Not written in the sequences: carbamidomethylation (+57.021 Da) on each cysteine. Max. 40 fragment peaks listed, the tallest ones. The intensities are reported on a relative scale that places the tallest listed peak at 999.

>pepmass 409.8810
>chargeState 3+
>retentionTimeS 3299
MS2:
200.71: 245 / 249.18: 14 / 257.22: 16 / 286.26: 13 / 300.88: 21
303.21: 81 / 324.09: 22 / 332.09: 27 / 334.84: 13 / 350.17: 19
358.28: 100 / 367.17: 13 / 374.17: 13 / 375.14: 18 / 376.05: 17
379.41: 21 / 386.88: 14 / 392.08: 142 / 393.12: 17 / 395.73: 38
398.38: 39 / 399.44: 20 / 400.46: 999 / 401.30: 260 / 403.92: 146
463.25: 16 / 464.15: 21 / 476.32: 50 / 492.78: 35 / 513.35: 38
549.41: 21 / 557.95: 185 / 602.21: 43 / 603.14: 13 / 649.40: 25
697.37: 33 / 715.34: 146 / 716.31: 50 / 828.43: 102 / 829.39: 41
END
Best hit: LYHWDLPQR
Estimated confidence: 0.99
Not ruled out: none found
Modifications: none; Theoretical neutral mass: 1226.6196 Da; Bond coverage: 6 of 8; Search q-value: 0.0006; Taxon: Homo sapiens; Measured neutral mass: 1226.621 Da; Residues the ladder does not order: H3-W4, Q8-R9
Fragment matches: 303.21 (y2+); 400.46 (y3+); 200.71 (y3++); 513.35 (y4+); 476.32 (y7++); 557.95 (y8++); 300.88 (b4++); 715.34 (b5+); 358.28 (b5++); 828.43 (b6+); 697.37 (b5-H2O+); 403.92 (parent-H2O+++); 401.30 (y3+ 13C); 716.31 (b5+ 13C); 829.39 (b6+ 13C)

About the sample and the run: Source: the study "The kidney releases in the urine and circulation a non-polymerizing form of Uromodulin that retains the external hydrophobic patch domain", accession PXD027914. The sample under study is from Homo sapiens. Sample conditions: method: Orbitrap Fusion Lumos, trypsin digest, CID. The digesting enzyme was trypsin. Fragmentation = CID. MS2 resolution: low (0.5 m/z tolerance).